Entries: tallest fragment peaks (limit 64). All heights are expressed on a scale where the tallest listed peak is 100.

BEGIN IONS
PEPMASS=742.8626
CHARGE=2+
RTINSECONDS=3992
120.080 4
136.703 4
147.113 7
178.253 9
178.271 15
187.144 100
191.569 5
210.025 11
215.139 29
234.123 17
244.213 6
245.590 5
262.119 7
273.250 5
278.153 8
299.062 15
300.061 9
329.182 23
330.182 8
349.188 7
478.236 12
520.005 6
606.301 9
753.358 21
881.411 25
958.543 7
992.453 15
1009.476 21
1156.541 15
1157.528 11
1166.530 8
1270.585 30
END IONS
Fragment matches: 187.144 -> a2; 1270.585 -> y10; 215.139 -> b2; 881.411 -> y7; 329.182 -> b3; 753.358 -> y6; 1009.476 -> y8; 234.123 -> int. NF-CO; 1156.541 -> y9; 992.453 -> y8-NH3; 478.236 -> y4; 606.301 -> y5; 278.153 -> y2; 147.113 -> y1; 262.119 -> int. NF; 349.188 -> y3; 120.080 -> immonium F
Match: TINFQQFQEAMK (confidence 0.99)
Calculated monoisotopic mass: 1483.7129 Da | Intensity explained: 74% | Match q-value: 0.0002 | Protein match: Tubulin polymerization-promoting protein family member 2 (Tppp2, Q0P5Y3) | Measured neutral mass: 1483.711 Da | Order taken from the database: T1-I2

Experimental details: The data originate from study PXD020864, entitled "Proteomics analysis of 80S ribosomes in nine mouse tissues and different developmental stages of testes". Origin (species): Mus musculus. Sample conditions: material: testis; time: adult; extract: 80S ribosome (monosome) proteins. Digestion of the proteins employed trypsin. The peptide ions were fragmented by HCD; the mass spectrometer was Orbitrap Fusion Lumos.